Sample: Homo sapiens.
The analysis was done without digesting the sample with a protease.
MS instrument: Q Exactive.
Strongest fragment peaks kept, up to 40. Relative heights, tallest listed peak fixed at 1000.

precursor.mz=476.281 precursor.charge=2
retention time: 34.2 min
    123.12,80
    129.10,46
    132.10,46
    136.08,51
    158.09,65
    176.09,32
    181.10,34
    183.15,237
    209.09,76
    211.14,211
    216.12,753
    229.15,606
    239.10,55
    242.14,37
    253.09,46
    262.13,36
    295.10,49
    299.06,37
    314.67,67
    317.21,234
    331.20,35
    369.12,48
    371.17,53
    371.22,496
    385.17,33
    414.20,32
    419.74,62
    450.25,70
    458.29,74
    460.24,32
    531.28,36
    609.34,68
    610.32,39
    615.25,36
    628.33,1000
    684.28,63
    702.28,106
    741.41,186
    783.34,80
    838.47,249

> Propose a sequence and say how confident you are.
IPLPAESPK
Probability correct: 0.99

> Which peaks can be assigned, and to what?
y6 (628.33), y8 (838.47), a2 (183.15), b2 (211.14), y7 (741.41), y6++ (314.67), y8++ (419.74), y1-H2O (129.10), y6-H2O (610.32), y5 (531.28), y3 (331.20), int PAES (385.17), y4 (460.24)

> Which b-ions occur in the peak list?
b2.